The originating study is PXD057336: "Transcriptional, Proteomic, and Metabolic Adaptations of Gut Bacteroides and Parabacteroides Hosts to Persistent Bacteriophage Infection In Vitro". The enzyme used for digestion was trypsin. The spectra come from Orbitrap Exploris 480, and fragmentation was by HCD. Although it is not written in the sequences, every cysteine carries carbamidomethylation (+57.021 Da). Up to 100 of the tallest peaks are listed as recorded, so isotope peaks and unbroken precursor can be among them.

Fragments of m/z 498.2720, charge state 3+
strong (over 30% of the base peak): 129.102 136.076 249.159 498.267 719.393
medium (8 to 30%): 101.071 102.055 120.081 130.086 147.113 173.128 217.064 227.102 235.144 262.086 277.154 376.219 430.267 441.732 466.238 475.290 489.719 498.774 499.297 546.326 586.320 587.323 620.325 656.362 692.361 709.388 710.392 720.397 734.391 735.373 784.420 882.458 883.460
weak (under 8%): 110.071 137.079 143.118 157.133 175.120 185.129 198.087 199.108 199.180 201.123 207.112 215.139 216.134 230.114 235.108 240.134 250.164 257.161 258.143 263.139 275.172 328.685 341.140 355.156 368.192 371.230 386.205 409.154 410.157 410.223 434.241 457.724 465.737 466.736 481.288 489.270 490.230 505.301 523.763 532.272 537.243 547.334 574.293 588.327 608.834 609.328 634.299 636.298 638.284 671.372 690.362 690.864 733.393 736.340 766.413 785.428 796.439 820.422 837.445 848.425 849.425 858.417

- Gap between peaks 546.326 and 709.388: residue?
  Taking the difference yields 163.062, in agreement with tyrosine (Y), residue mass 163.063.

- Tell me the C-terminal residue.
  Lysine, symbol K.

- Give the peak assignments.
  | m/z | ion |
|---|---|
| 147.113 | y1 |
| 275.172 | y2 |
| 376.219 | y3 |
| 475.290 | y4 |
| 546.326 | y5 |
| 709.388 | y6 |
| 837.445 | y7 |
| 532.272 | y9 2+ |
| 216.134 | b2 |
| 430.267 | b4 |
| 656.362 | b6 |
| 328.685 | b6 2+ |
| 784.420 | b7 |
| 129.102 | y1-H2O |
| 130.086 | y1-NH3 |
| 257.161 | y2-H2O |
| 258.143 | y2-NH3 |
| 692.361 | y6-NH3 |
| 820.422 | y7-NH3 |
| 410.223 | y7-H2O 2+ |
| 523.763 | y9-NH3 2+ |
| 199.108 | b2-NH3 |
| 766.413 | b7-H2O |
| 465.737 | b8-NH3 2+ |
| 101.071 | immonium Q |
| 102.055 | immonium E |
| 136.076 | immonium Y |
| 137.079 | immonium Y 13C |
| 547.334 | y5 13C |
| 710.392 | y6 13C |
| 785.428 | b7 13C |

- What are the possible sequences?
  SKLTPEQYAVTQK [almost certain, 99%]
Likely also present: M[Oxidation]NFPENVK, 2+, precursor 497.74. Ions: b2 262.086, b3 409.154, y4 489.270, y5 586.320, y6 733.393